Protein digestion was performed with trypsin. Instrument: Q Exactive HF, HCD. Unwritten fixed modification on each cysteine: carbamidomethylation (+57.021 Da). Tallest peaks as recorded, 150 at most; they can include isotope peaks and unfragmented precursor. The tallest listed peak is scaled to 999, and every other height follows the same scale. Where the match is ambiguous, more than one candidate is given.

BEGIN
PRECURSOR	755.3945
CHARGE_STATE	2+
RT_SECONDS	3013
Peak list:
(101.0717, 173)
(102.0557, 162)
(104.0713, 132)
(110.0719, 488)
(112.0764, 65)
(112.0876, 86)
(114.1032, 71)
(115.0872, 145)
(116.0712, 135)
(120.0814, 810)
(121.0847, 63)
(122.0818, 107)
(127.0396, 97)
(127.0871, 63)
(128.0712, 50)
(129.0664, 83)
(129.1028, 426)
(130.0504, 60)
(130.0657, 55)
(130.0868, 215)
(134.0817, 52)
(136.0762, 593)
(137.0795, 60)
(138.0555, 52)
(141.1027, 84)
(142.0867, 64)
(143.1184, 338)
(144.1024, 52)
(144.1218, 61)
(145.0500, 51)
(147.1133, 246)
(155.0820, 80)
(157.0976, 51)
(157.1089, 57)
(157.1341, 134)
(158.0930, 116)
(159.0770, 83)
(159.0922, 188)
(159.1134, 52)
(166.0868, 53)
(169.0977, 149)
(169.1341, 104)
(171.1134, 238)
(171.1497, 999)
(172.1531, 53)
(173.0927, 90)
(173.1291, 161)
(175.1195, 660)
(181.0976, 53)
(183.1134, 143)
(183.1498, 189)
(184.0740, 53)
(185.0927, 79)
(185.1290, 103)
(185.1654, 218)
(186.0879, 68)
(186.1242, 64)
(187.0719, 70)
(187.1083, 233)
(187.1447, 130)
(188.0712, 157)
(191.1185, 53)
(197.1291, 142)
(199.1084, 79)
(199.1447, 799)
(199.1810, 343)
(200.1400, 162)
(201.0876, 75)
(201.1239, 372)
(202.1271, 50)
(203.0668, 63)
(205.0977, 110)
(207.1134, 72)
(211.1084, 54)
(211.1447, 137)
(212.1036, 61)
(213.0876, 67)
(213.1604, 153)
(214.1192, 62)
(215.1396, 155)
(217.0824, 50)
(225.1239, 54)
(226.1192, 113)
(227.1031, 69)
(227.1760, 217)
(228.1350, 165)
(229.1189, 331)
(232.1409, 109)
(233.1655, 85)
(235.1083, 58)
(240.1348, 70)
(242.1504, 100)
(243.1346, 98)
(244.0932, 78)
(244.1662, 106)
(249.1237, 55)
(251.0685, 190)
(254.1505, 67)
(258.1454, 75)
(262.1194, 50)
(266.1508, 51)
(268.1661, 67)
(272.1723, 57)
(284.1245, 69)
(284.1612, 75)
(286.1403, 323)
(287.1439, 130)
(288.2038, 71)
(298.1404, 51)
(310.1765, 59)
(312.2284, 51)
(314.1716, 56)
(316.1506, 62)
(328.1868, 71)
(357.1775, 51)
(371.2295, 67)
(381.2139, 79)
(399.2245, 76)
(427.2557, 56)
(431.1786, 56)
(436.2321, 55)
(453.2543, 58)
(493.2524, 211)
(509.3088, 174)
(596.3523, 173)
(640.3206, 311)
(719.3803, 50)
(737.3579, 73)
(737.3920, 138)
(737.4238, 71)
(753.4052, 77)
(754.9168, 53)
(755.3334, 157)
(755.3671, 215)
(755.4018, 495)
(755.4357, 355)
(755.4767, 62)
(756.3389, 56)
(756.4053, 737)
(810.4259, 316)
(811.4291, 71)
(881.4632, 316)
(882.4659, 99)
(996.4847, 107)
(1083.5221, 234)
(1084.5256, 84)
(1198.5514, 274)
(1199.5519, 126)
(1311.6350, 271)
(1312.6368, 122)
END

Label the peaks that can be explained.
175.1195 y1 +R; 232.1409 y2 +G; 436.2321 y4 +GF; 493.2524 y5 +G; 640.3206 y6 +F; 753.4052 y7 +L; 810.4259 y8 +G; 881.4632 y9 +A; 996.4847 y10 +D; 1083.5221 y11 +S; 1198.5514 y12 +D; 1311.6350 y13 +L; 199.1447 b2 +VV; 312.2284 b3 +L; 427.2557 b4 +D; 157.1089 y1-H2O; 158.0930 y1-NH3; 171.1497 a2; 242.1504 internal AGL; 244.0932 internal DAG; 262.1194 internal FGG; 298.1404 internal LDS-H2O; 316.1506 internal LDS; 328.1868 internal VLD; 357.1775 internal DAGL; 431.1786 internal LDSD; 112.0876 R-NH3 immonium; 120.0814 F immonium; 121.0847 F immonium isotope; 172.1531 a2 isotope; 811.4291 y8 isotope; 882.4659 y9 isotope; 1084.5256 y11 isotope; 1199.5519 y12 isotope; 1312.6368 y13 isotope

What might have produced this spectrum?
VVLDSDAGLFGGFGR
Reliability: near certain, 99%